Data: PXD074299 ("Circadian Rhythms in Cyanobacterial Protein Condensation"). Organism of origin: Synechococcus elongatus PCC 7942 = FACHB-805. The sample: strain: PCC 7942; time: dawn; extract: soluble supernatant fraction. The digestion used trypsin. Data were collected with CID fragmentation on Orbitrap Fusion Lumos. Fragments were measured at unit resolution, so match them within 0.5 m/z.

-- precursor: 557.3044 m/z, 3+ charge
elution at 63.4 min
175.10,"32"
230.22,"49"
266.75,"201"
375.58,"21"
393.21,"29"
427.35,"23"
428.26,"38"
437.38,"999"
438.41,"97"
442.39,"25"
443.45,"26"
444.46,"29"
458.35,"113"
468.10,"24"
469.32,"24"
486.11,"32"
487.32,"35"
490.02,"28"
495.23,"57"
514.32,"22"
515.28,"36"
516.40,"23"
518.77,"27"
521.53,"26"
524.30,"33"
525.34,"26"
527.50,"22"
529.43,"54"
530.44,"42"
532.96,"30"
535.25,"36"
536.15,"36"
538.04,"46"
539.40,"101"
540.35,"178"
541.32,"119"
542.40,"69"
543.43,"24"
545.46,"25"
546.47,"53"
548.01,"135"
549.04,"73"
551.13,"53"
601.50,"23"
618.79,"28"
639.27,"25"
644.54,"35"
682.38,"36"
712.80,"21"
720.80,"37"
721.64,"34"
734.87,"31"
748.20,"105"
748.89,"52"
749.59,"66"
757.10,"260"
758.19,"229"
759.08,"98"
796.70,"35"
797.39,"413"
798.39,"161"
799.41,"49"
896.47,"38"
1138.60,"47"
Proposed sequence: [+229.1629]-YC[+57.0215]EDVLEK[+229.1629]R
Certainty: 0.99
Mods: a TMT 6/10/11-plex tag on the N-terminus, carbamidomethylation on C2 and a TMT 6/10/11-plex tag on K8 | Chemical formula: C67[13C]8H122N16[15N]2O22S | Precursor error: +0.2 ppm | Matched intensity: 42% | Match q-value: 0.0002
Fragment ions: 175.10 is y1 | 266.75 is y2²⁺ | 393.21 is b1 | 437.38 is y5²⁺ | 535.25 is b2-H2O | 682.38 is b3 | 748.20 is b8²⁺ | 797.39 is b4 | 798.39 is b4 M+1 | 896.47 is b5 | 1138.60 is b7